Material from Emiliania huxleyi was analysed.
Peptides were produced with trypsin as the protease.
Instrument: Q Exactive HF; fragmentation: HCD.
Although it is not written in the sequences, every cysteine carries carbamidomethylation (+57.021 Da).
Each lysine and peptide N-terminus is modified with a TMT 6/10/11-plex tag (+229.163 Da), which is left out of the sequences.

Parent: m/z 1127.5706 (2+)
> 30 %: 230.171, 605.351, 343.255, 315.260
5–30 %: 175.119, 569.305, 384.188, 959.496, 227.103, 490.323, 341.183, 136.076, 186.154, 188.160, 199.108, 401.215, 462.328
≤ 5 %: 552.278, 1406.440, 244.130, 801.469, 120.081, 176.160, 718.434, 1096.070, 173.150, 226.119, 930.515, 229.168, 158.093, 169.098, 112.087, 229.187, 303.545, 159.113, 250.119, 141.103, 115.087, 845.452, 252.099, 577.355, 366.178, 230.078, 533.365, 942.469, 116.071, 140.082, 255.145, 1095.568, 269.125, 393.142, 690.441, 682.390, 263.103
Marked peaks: 230.171 [intact tag], 605.351 [b3], 343.255 [b1], 315.260 [a1], 175.119 [y1], 569.305 [y5], 384.188 [y3-NH3], 959.496 [y8], 227.103 [internal PE], 490.323 [b2], 136.076 [Y immonium], 199.108 [internal PE-CO], 401.215 [y3], 462.328 [a2], 552.278 [y5-NH3], 801.469 [b5-CH4SO], 120.081 [F immonium], 718.434 [b4], 930.515 [b6-CH4SO], 158.093 [y1-NH3], 169.098 [internal PA], 112.087 [R-NH3 immonium], 141.103 [internal PA-CO], 845.452 [y7], 577.355 [a3], 230.078 [internal DN], 942.469 [y8-NH3], 1095.568 [precursor-CH4SO++], 393.142 [internal DNY], 690.441 [a4], 682.390 [y6], 263.103 [internal FD]
First choice: IFDLM(ox)ESVDNYIPAPER
Estimated confidence: almost certain
PTMs: oxidation on M5
Monoisotopic mass: 2253.1190 Da
Bonds covered: 10 of 16
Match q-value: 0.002
Source protein: Elongation factor Tu, chloroplastic (tufA, Q4G342)
Location: 197-213